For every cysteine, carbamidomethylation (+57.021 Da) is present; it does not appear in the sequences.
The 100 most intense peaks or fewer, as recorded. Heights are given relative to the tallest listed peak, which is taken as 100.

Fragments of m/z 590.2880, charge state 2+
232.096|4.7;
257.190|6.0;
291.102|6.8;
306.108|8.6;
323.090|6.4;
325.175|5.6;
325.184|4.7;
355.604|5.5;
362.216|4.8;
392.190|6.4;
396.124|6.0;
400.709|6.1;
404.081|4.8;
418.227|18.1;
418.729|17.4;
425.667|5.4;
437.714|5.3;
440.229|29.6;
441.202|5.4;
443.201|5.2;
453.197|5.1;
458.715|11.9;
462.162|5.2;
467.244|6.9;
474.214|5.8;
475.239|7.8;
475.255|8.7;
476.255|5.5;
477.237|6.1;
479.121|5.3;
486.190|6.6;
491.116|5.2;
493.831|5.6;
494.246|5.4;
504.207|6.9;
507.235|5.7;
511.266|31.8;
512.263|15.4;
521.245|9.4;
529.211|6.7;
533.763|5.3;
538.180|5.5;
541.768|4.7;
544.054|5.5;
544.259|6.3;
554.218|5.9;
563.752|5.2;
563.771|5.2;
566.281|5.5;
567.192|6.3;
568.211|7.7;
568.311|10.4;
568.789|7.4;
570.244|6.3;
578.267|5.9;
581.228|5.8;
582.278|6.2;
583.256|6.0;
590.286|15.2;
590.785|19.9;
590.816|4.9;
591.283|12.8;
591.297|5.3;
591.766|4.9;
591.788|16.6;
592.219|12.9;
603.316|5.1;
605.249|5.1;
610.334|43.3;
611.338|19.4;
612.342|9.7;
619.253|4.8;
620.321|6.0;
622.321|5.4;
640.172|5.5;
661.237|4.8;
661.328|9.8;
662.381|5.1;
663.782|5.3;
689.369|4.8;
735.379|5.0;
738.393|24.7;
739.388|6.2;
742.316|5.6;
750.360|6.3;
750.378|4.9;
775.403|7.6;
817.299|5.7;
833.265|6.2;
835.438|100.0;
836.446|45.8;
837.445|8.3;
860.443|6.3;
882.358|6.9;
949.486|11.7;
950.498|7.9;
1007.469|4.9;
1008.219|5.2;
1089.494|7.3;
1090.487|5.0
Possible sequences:
1) TENPQVAQHR	0.99
Molecular formula: C48H78N18O17
Theoretical neutral mass: 1178.5792 Da
Matched intensity: 48%
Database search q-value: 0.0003
Observed mass: 1178.561 Da
Cleavage: one end was not made by the enzyme
Order not fixed by the main ion series: T1-E2, Q8-R10
Peak labels:
835.438: y_7
836.446: y_7 M+1
610.334: y_5
511.266: y_4
440.229: y_3
738.393: y_6
590.785: precursor++ M+1
611.338: y_5 M+1
418.227: y_7++
418.729: y_7++ M+1
591.788: precursor++ M+3
590.286: precursor++
591.283: precursor++ M+2
949.486: y_8
661.328: int(PQVAQH)
612.342: y_5 M+2
475.255: y_8++
837.445: y_7 M+2
570.244: b_5
494.246: y_4-NH3
325.184: int(PQV)

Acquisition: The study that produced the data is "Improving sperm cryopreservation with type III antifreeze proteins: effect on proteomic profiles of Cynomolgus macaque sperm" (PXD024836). Digestion protease: trypsin. The peptides were measured on timsTOF Pro.